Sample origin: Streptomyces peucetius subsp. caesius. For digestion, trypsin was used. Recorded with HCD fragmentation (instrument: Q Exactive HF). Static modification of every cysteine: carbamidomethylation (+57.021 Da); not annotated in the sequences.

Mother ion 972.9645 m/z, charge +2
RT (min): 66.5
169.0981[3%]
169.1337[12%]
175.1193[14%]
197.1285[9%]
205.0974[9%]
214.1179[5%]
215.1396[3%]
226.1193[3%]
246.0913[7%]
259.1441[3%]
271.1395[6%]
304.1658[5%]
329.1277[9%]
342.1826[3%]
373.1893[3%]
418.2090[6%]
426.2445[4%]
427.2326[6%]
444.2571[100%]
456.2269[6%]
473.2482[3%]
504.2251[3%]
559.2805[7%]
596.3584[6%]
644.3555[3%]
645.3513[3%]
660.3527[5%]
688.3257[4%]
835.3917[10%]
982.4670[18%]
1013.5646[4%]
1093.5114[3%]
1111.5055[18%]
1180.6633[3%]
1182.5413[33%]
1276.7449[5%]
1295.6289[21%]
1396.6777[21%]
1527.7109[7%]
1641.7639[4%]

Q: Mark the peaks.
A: 175.12 = y1; 197.13 = int TL-H2O; 205.10 = b2; 214.12 = int VN; 215.14 = int TL; 246.09 = int NM; 271.14 = int GVN; 304.17 = b3; 418.21 = b4; 426.24 = y4-H2O; 427.23 = y4-NH3; 444.26 = y4; 559.28 = y5; 688.33 = y6; 835.39 = y7; 982.47 = y8; 1093.51 = b10-NH3; 1111.51 = y9; 1182.54 = y10; 1295.63 = y11; 1396.68 = y12; 1527.71 = y13; 1641.76 = y14

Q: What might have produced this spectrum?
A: FGVNMTLAEFFEDPTAR (prob. 0.99)

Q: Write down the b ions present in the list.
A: b2, b3 and b4.